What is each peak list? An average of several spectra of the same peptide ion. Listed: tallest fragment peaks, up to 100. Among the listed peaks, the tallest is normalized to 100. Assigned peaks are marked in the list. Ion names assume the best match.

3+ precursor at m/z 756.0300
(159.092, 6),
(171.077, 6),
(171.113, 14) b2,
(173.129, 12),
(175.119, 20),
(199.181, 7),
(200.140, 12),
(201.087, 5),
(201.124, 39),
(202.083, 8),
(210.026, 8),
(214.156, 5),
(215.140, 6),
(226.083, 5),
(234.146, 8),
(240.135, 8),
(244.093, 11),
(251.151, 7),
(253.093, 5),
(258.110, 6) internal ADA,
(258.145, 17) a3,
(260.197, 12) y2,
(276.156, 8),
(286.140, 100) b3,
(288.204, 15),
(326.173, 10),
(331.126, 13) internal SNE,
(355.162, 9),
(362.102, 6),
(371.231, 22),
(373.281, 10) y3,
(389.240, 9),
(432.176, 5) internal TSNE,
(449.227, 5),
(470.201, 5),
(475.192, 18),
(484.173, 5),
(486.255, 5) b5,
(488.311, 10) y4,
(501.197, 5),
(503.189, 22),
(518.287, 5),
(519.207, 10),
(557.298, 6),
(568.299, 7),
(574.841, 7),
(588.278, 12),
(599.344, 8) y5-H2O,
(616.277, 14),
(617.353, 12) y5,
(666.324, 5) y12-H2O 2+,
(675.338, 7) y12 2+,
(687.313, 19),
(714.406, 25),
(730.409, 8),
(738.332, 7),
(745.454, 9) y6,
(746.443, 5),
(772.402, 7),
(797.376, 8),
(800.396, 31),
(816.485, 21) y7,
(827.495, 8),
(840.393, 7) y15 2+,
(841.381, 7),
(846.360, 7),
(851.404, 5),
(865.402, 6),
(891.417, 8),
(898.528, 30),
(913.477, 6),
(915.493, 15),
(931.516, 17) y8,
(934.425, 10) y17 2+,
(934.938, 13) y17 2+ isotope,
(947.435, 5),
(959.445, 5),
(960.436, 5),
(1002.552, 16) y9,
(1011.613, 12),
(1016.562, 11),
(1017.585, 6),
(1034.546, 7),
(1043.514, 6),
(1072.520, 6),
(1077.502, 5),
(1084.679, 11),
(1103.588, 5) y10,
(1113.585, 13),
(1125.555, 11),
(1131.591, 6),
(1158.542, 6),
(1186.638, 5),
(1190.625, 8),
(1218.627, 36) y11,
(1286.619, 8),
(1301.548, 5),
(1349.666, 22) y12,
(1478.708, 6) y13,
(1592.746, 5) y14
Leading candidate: IGDISTSNEMS[Formyl]TADAKEDLIK - 50%; IGDISTSNEMST[Formyl]ADAKEDLIK - 50%
The site of the modification is ambiguous.
Protein: Uncharacterized protein YahO (yahO, P75694); Position in protein: 40-60

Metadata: The sample derives from Escherichia coli. The fragments were produced by HCD.